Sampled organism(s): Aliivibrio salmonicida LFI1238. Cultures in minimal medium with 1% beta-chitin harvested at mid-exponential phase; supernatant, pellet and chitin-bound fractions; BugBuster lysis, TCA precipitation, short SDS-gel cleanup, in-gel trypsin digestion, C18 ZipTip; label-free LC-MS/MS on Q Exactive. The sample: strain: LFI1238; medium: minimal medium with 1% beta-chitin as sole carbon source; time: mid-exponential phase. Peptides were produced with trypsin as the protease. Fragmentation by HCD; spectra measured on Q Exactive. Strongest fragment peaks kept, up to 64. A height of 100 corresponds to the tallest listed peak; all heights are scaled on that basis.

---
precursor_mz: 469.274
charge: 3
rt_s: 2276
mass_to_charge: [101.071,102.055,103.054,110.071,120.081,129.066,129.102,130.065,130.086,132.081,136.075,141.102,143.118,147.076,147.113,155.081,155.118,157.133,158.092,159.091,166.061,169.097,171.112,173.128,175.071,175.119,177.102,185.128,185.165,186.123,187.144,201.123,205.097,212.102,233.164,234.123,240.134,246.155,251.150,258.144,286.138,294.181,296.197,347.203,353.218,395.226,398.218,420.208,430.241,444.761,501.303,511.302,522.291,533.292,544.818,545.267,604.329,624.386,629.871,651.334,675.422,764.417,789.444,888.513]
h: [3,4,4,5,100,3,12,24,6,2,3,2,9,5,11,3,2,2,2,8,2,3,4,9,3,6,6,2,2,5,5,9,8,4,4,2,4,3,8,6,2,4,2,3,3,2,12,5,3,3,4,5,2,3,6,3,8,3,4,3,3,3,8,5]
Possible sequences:
* FGLSLVK[Carbamidomethyl]ALSGEK, very likely, 90%
Modified residues: carbamidomethylation on K7
Chemical formula: C64H108N16O19
Matched intensity: 58%
Bond coverage: 10 of 12
Organism: Aliivibrio salmonicida
Order not fixed by the main ion series: S10-E12
Peak labels: 102.055 (E immonium); 120.081 (F immonium); 129.102 (y1-H2O); 130.086 (y1-NH3); 143.118 (GL-CO internal); 147.113 (y1); 157.133 (AL-CO internal); 171.112 (GL internal); 173.128 (LS-CO internal); 177.102 (a2); 185.128 (AL internal); 201.123 (LS internal); 205.097 (b2); 258.144 (y2-H2O); 395.226 (y7²⁺); 420.208 (y4); 444.761 (y8²⁺); 501.303 (y9²⁺); 533.292 (y5); 544.818 (y10²⁺); 604.329 (y6); 629.871 (y12²⁺); 789.444 (y7); 888.513 (y8)